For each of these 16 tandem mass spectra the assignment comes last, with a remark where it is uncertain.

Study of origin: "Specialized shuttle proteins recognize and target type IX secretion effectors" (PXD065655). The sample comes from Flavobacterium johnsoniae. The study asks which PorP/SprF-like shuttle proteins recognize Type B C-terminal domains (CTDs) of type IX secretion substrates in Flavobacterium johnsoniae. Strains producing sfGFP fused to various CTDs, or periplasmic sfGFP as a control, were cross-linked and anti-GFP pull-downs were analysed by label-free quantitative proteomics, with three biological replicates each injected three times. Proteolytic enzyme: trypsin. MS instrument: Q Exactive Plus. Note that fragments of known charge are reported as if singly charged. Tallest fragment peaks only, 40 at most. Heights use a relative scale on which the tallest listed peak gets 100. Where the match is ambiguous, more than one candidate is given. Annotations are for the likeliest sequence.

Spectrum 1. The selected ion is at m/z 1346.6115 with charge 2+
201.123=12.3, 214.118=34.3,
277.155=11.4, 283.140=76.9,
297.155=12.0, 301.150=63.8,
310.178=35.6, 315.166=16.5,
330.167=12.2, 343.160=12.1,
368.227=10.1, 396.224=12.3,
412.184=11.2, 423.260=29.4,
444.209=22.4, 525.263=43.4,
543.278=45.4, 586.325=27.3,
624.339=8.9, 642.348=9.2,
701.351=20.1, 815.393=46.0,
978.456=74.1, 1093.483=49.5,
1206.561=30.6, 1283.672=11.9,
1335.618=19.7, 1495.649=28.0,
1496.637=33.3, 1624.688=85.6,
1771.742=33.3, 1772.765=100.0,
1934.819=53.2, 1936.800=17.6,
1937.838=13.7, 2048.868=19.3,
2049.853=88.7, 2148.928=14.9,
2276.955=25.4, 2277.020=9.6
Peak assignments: 310.178 is y2; 423.260 is y3; 586.325 is y4; 701.351 is y5; 815.393 is y6; 978.456 is y7; 1093.483 is y8; 1206.561 is y9; 1335.618 is y10; 1495.649 is y11; 1624.688 is y12; 1771.742 is y13; 1934.819 is y14; 2048.868 is y15; 2276.955 is y17; 214.118 is b2; 301.150 is b3; 543.278 is b5; 642.348 is b6; 283.140 is b3-H2O; 396.224 is b4-H2O; 525.263 is b5-H2O; 624.339 is b6-H2O; 201.123 is internal-SI; 277.155 is internal-YL; 297.155 is internal-NSI-H2O; 315.166 is internal-NSI; 330.167 is internal-SIE; 343.160 is internal-EVN; 444.209 is internal-NSIE
Top candidate: VNSIEVNYFEC[Carbamidomethyl]ELDYNDYLYK with an M+2 precursor
Certainty: almost certain, 98%
Calculated monoisotopic mass: 2689.1894 Da

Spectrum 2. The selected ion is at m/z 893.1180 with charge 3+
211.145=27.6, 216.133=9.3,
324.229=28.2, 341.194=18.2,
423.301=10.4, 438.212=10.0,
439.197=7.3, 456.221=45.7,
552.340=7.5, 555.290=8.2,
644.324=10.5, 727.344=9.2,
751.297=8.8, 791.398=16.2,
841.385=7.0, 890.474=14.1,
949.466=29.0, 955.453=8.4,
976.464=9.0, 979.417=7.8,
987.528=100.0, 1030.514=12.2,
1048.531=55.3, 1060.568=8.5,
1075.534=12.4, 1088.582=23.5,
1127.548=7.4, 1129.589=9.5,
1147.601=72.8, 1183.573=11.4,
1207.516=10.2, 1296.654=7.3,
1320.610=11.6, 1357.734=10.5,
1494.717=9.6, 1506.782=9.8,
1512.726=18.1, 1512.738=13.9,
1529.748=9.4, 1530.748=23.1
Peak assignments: 890.474 is y8; 987.528 is y9; 1088.582 is y10; 439.197 is b4-H2O
Top candidate: DFPPAAIYQN[Deamidated]GTITVTPPYEGAVVR
Certainty: about even, 55%

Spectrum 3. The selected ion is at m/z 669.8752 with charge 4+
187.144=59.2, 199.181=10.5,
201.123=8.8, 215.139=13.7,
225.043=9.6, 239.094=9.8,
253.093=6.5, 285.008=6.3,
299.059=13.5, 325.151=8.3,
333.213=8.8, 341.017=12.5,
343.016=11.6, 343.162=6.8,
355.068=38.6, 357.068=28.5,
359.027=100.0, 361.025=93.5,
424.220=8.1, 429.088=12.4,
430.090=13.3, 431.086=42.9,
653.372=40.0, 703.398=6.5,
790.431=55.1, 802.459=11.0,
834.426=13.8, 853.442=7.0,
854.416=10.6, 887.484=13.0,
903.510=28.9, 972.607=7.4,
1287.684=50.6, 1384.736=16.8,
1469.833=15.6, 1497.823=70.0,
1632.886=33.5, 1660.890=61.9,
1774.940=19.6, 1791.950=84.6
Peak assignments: 703.398 is y6; 790.431 is y7; 903.510 is y8; 1287.684 is b12; 1384.736 is b13; 1497.823 is b14; 1660.890 is b15; 887.484 is b16 2+; 1469.833 is a14; 1632.886 is a15; 343.162 is internal-NDL
Top candidate: MANPKPLAIVHDPLYIISNDLLTK
Certainty: highly likely, 90%
Calculated monoisotopic mass: 2675.4720 Da

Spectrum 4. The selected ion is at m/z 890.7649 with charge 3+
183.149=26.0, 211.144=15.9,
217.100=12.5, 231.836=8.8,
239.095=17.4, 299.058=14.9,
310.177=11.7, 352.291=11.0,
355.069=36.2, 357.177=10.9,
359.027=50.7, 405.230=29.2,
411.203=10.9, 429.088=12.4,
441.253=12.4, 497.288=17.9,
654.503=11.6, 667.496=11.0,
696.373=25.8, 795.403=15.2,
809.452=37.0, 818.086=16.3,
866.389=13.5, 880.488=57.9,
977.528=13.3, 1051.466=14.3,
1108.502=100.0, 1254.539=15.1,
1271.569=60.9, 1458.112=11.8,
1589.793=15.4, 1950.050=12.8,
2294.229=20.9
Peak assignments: 310.177 is y2; 866.389 is y7; 1051.466 is y9; 1108.502 is y10; 1271.569 is y11; 411.203 is b4; 696.373 is b7; 809.452 is b8; 880.488 is b9; 1254.539 is y11-NH3; 357.177 is internal-AIGD
Top candidate: PQNATALLAIGDAYYGANNQNEAYK
Certainty: highly likely, 90%
Calculated monoisotopic mass: 2669.2722 Da

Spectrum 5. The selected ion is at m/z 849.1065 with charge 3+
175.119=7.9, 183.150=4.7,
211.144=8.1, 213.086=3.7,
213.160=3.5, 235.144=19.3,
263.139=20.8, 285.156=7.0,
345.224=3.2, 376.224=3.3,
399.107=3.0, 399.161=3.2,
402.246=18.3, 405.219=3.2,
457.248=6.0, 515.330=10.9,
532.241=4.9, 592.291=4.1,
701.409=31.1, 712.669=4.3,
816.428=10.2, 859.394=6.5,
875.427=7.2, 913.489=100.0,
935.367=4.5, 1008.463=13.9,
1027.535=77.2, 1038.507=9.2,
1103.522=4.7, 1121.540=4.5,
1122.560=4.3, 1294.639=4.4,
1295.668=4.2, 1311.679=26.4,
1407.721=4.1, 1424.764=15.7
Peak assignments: 175.119 is y1; 345.224 is y3; 402.246 is y4; 515.330 is y5; 701.409 is y6; 816.428 is y7; 913.489 is y8; 457.248 is y8 2+; 1027.535 is y9; 1311.679 is y12; 1424.764 is y13; 263.139 is b2; 376.224 is b3; 1008.463 is b9; 1121.540 is b10; 875.427 is b8-H2O; 235.144 is a2; 213.086 is internal-PD; 213.160 is internal-VI; 285.156 is internal-IGN
Top candidate: YVINTSTNN[Deamidated]IIGNINPDWIGGIR
Certainty: about even, 50%
Alternatives: YVIN[Deamidated]TSTNNIIGNINPDWIGGIR (about even, 40%); YVINTSTN[Deamidated]NIIGNINPDWIGGIR (less likely, 5%)

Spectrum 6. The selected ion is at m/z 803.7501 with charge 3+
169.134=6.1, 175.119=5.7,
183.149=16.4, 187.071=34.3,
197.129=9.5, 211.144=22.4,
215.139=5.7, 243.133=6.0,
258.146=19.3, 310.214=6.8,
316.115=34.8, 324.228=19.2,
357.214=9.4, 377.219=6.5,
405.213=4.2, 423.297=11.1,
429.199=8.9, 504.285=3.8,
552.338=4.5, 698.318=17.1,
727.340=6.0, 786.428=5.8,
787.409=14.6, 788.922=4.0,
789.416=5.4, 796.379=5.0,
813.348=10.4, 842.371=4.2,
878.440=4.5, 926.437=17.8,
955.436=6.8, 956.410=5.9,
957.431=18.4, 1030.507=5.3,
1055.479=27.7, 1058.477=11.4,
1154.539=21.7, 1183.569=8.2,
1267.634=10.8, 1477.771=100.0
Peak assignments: 698.318 is y7; 813.348 is y8; 926.437 is y9; 1055.479 is y10; 1154.539 is y11; 1267.634 is y12; 1477.771 is y14; 788.922 is y15 2+; 187.071 is b2; 316.115 is b3; 429.199 is b4; 169.134 is internal-VP-CO; 183.149 is internal-PI-CO; 197.129 is internal-VP; 211.144 is internal-PI; 215.139 is internal-EL-CO; 243.133 is internal-EL; 258.146 is internal-TGV; 310.214 is internal-VPI; 324.228 is internal-PIL; 357.214 is internal-TGVV; 405.213 is internal-FTGV; 423.297 is internal-VPIL; 552.338 is internal-PILVE
Top candidate: GEELFTGVVPILVELDGDANGHK
Certainty: more likely than not, 75%

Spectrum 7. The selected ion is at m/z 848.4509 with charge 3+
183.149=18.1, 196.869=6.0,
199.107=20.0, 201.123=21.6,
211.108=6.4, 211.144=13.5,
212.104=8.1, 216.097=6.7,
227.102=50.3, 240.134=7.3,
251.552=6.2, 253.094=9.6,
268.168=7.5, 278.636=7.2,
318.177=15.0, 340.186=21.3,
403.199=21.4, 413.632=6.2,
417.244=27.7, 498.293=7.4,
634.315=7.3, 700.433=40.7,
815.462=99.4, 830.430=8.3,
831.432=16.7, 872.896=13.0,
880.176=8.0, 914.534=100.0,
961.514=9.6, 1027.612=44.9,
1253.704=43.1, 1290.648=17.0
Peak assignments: 318.177 is y3; 417.244 is y4; 700.433 is y7; 815.462 is y8; 914.534 is y9; 1027.612 is y10; 1253.704 is y12; 961.514 is b9; 1290.648 is b12; 403.199 is b4-H2O; 199.107 is internal-PE-CO; 201.123 is internal-IS; 212.104 is internal-NP; 216.097 is internal-SQ; 227.102 is internal-PE; 340.186 is internal-PEI
Top candidate: YGISIGQLESQNPEIVN[Deamidated]GLIVGNK
Certainty: highly likely, 90%
Calculated monoisotopic mass: 2542.3279 Da

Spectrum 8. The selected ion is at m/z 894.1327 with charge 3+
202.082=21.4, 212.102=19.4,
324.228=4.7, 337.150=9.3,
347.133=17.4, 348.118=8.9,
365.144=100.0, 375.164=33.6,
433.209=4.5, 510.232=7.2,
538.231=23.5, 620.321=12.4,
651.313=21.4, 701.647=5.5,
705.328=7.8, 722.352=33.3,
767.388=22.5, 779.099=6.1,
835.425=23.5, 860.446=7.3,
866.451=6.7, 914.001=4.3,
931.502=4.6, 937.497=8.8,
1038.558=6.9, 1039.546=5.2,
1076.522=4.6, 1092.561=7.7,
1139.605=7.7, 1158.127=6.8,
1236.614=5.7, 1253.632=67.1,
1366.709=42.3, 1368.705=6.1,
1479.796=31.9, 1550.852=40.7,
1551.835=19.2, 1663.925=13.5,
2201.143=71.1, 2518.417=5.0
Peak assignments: 620.321 is y5; 767.388 is y6; 866.451 is y7; 937.497 is y8; 1038.558 is y9; 1139.605 is y10; 1253.632 is y11; 1366.709 is y12; 1479.796 is y13; 1550.852 is y14; 1663.925 is y15; 914.001 is y16 2+; 2201.143 is y19; 202.082 is b2; 365.144 is b3; 1236.614 is y11-NH3; 1092.561 is y19-NH3 2+; 347.133 is b3-H2O; 348.118 is b3-NH3; 337.150 is a3; 212.102 is internal-PN; 375.164 is internal-PNY; 538.231 is internal-PNYY; 651.313 is internal-PNYYI; 722.352 is internal-PNYYIA
Top candidate: NSYLPNYYIALINTTAVFTEKDK with an M+2 precursor
Certainty: almost certain, 99%
Calculated monoisotopic mass: 2677.3639 Da

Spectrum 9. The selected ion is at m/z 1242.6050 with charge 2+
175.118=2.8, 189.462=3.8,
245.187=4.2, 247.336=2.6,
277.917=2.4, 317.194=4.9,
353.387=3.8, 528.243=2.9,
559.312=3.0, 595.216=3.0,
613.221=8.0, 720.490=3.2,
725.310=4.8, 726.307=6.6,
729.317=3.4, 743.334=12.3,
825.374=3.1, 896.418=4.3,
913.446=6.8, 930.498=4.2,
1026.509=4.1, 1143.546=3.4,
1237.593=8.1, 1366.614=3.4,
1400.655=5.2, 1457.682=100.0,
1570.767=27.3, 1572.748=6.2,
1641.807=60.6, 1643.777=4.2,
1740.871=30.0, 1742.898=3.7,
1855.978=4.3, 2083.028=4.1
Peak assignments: 175.118 is y1; 317.194 is y3; 559.312 is y5; 930.498 is y10; 1237.593 is y12; 1400.655 is y13; 1457.682 is y14; 1570.767 is y15; 1641.807 is y16; 1740.871 is y17; 2083.028 is y20; 743.334 is b8; 913.446 is b10; 1026.509 is b11; 613.221 is b7-NH3; 725.310 is b8-H2O; 726.307 is b8-NH3; 825.374 is b9-NH3; 896.418 is b10-NH3
Top candidate: SGANADNIVAIGYC[Carbamidomethyl]FGGTGVLEAAR with an M+1 precursor
Certainty: highly likely, 90%
Calculated monoisotopic mass: 2482.1911 Da

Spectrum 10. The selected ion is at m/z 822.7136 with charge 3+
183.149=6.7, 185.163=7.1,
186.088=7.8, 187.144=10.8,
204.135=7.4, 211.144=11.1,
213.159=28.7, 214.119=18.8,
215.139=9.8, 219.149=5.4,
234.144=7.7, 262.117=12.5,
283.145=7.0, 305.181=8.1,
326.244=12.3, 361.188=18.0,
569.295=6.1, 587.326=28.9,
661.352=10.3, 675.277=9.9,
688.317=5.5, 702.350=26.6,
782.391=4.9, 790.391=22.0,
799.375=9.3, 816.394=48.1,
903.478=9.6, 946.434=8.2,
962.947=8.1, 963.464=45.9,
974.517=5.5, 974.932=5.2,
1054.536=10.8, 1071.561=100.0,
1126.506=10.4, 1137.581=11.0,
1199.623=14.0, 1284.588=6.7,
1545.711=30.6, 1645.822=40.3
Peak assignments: 587.326 is y5; 702.350 is y6; 816.394 is y7; 963.464 is y8; 1126.506 is y9; 1284.588 is y11; 1545.711 is y13; 214.119 is b2; 361.188 is b3; 799.375 is y7-NH3; 946.434 is y8-NH3
Top candidate: VNFFGNAGNNFGTYFNN[Deamidated]GNIQR
Certainty: highly likely, 90%
Calculated monoisotopic mass: 2465.1149 Da

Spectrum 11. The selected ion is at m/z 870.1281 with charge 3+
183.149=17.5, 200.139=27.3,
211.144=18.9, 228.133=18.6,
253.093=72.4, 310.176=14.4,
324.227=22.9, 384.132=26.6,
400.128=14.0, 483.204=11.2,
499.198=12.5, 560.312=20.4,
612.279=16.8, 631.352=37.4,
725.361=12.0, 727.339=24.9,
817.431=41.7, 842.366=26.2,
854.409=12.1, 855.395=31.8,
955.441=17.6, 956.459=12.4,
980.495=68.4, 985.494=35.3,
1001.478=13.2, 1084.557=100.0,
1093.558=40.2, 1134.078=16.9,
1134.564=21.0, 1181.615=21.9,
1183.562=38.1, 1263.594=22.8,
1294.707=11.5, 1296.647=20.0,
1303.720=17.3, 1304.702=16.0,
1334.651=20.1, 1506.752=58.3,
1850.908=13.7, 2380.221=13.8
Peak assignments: 560.312 is y5; 631.352 is y6; 817.431 is y7; 980.495 is y8; 1303.720 is y11; 1134.078 is y20 2+; 2380.221 is y21; 228.133 is b2; 1181.615 is y21-H2O 2+; 200.139 is a2; 324.227 is internal-PLL
Top candidate: NLIGYSIGEDKNPLLYWASANLR with an M+1 precursor
Certainty: highly likely, 85%
Calculated monoisotopic mass: 2606.3493 Da

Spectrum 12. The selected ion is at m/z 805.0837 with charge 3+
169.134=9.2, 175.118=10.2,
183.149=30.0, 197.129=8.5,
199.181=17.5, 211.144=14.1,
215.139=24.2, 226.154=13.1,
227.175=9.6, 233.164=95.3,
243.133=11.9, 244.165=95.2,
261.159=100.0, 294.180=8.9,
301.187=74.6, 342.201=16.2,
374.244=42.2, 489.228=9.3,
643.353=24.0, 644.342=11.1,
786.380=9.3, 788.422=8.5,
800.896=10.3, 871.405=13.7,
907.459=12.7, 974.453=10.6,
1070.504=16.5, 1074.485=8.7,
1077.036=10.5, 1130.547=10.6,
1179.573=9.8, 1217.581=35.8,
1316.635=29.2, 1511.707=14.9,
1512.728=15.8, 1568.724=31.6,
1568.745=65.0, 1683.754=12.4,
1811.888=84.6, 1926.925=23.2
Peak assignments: 244.165 is y2; 1130.547 is y10; 1217.581 is y11; 1316.635 is y12; 800.896 is y15 2+; 1811.888 is y17; 1926.925 is y18; 1077.036 is y20 2+; 261.159 is b2; 374.244 is b3; 907.459 is b17 2+; 226.154 is y2-H2O; 233.164 is a2; 199.181 is internal-IL-CO; 227.175 is internal-IL; 342.201 is internal-LLD
Top candidate: FILLDPNGNIVSSDATRPSD[Carbamidomethyl]PK
Certainty: less likely, 20%
Alternatives: FILLDPNGNIVSSD[Carbamidomethyl]ATRPSDPK (less likely, 20%)

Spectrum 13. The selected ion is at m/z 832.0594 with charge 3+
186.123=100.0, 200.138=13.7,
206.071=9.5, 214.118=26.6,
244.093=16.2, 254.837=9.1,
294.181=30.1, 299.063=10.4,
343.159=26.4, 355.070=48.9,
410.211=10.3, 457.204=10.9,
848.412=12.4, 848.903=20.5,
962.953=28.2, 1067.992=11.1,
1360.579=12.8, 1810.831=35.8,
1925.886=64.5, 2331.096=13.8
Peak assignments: 294.181 is y2; 848.412 is y15 2+; 1810.831 is y16; 962.953 is y17 2+; 214.118 is b2; 343.159 is b3; 457.204 is b4; 1067.992 is y19-NH3 2+; 186.123 is a2; 244.093 is internal-EN
Top candidate: NVENINN[Deamidated]GLYQAGEHFQGVDFK
Certainty: more likely than not, 65%
Alternatives: NVENIN[Deamidated]NGLYQAGEHFQGVDFK (less likely, 10%); NVENINNGLYQAGEHFQ[Deamidated]GVDFK (less likely, 5%); NVENINNGLYQ[Deamidated]AGEHFQGVDFK (less likely, 5%)

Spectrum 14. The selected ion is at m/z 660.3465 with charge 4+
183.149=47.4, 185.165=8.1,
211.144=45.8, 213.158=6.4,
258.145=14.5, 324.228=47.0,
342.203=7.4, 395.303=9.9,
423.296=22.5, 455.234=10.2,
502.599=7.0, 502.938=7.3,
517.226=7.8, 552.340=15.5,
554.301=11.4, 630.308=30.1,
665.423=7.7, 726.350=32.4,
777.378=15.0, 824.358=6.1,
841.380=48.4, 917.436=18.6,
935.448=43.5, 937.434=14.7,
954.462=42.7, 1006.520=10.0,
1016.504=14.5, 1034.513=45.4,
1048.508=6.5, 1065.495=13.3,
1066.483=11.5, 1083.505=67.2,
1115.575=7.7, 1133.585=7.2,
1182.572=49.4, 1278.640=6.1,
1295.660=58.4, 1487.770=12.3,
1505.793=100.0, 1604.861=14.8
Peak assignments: 455.234 is y4; 554.301 is y5; 726.350 is y7; 841.380 is y8; 954.462 is y9; 1083.505 is y10; 1182.572 is y11; 1295.660 is y12; 1505.793 is y14; 502.599 is y14 3+; 1604.861 is y15; 517.226 is b5; 630.308 is b6; 777.378 is b7; 935.448 is b9; 1034.513 is b10; 1133.585 is b11; 824.358 is y8-NH3; 937.434 is y9-NH3; 1065.495 is y10-H2O; 1066.483 is y10-NH3; 1278.640 is y12-NH3; 1487.770 is y14-H2O; 917.436 is b9-H2O; 1016.504 is b10-H2O; 1115.575 is b11-H2O; 1006.520 is a10; 183.149 is internal-PI-CO; 185.165 is internal-LV-CO; 211.144 is internal-PI; 213.158 is internal-LV; 258.145 is internal-TGV; 324.228 is internal-PIL; 342.203 is internal-LVE; 423.296 is internal-VPIL; 552.340 is internal-PILVE; 665.423 is internal-PILVEL; 502.938 is y14 3+ isotope
Top candidate: SKGEDLFTGVVPILVELDGDVNGHK
Certainty: more likely than not, 75%

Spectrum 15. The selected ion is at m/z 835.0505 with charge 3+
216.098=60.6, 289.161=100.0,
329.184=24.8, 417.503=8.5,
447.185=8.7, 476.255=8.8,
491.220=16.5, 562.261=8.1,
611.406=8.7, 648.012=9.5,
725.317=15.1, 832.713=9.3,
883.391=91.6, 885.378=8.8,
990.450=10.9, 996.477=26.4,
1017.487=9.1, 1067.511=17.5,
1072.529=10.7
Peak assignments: 289.161 is y2; 491.220 is y4; 562.261 is y5; 725.317 is y6; 883.391 is y8; 996.477 is y9; 1067.511 is y10; 216.098 is b2; 329.184 is b3; 476.255 is b4; 990.450 is b9
Top candidate: TNIFADDNVSSSNAALGTYASN[Deamidated]NR
Certainty: highly likely, 85%
Calculated monoisotopic mass: 2502.1259 Da

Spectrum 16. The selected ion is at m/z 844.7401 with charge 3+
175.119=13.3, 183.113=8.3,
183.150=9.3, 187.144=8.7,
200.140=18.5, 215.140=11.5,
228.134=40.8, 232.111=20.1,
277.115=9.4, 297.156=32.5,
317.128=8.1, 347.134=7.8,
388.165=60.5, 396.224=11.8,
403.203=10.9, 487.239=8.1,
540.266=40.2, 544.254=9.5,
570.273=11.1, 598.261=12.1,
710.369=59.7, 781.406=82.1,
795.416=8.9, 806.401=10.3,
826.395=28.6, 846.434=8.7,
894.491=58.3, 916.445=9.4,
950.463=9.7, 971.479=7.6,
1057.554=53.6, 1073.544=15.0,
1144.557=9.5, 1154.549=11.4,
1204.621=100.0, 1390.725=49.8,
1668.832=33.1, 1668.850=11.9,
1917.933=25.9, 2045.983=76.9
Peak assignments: 175.119 is y1; 403.203 is y3; 540.266 is y4; 710.369 is y6; 781.406 is y7; 894.491 is y8; 1057.554 is y9; 1204.621 is y10; 1390.725 is y12; 1917.933 is y17; 2045.983 is y19; 228.134 is b2; 388.165 is b3; 544.254 is b5; 950.463 is y17-H2O 2+; 200.140 is a2; 317.128 is internal-GC[Carbamidomethyl]V
Top candidate: [Carbamidomethyl]-LGC[Carbamidomethyl]VGASYGGYSVFYLAGIHNNR
Certainty: more likely than not, 70%